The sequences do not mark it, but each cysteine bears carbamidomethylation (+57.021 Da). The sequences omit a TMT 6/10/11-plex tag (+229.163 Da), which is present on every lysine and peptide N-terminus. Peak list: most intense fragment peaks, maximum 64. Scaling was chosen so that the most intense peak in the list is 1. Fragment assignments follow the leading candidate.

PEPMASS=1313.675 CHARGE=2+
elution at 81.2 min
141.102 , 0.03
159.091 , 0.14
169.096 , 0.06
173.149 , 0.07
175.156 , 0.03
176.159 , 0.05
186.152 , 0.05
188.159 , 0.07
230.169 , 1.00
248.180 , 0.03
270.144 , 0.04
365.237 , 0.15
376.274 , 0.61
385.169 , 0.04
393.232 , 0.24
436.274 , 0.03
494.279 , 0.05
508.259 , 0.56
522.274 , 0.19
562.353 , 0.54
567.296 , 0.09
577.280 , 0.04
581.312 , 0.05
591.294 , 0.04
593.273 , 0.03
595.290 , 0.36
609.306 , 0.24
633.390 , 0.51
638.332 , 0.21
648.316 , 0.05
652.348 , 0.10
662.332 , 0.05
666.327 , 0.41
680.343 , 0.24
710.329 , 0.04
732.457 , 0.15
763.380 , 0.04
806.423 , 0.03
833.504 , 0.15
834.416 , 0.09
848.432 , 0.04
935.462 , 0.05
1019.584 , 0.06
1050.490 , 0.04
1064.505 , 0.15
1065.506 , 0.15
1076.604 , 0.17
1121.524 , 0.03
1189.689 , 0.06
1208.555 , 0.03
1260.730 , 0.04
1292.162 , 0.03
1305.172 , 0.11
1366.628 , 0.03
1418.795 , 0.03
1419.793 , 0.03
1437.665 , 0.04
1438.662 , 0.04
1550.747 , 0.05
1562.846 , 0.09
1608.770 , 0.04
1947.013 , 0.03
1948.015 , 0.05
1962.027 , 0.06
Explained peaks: no ion series assigned
Peptide candidates: not identified

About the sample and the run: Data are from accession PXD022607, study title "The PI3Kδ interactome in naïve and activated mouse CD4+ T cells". Species: Mus musculus. Experimental condition: material: CD4+ T cell blasts; extract: streptavidin affinity purification; mixed: p110δ-AviTag vs control pull-down, unstimulated vs TCR-stimulated. Protease for the digest: trypsin. MS/MS on Q Exactive Plus, fragmentation by HCD.